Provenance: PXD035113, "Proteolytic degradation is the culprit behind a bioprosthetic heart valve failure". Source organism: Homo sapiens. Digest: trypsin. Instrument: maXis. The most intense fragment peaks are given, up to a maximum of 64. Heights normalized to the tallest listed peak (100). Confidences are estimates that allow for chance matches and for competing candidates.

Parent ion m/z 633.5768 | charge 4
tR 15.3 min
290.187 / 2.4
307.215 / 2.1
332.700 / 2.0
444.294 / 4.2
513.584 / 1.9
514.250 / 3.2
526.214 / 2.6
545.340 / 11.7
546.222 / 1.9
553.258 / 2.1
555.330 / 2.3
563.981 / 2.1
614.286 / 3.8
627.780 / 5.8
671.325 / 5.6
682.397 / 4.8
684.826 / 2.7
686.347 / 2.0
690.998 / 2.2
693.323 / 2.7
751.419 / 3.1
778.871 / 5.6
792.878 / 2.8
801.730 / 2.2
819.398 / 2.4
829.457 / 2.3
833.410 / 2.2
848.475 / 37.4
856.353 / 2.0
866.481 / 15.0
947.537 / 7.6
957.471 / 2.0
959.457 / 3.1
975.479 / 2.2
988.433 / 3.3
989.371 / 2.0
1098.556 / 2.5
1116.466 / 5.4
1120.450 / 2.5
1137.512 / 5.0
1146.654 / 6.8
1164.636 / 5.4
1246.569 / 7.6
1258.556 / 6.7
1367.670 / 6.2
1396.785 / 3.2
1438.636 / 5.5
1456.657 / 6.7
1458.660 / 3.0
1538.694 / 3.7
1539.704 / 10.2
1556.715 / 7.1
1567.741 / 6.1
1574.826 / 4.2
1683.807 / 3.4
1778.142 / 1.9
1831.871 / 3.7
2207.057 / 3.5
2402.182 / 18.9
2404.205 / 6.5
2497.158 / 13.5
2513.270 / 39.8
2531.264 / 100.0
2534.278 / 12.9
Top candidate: KPVDEYKDC[Carbamidomethyl]HLAQVPS[Dehydrated]HTVVAR [highly likely]
Modifications: carbamidomethylation on C9 and dehydration on S16
Chemical formula: C111H175N33O33S
Error: +1.2 ppm
Intensity explained: 48%
Backbone bonds with an ion: 11 of 21
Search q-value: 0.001
Source protein: Serotransferrin (TF, P02787)
Position in protein: 252-273
Species: Homo sapiens
Fragment ions:
b3-H2O 307.215
y6-H2O²⁺ 332.700
y4 444.294
y5 545.340
b10-H2O²⁺ 627.780
y6 682.397
b11-NH3²⁺ 684.826
b11²⁺ 693.323
y7 751.419
b13²⁺ 792.878
y21³⁺ 801.730
b14-H2O²⁺ 833.410
y8 848.475
y9 947.537
b8-H2O 957.471
b8 975.479
y11 1146.654
y13 1396.785
b13-NH3 1567.741
b14 1683.807
b16-H2O 1831.871
y19 2207.057
precursor 2531.264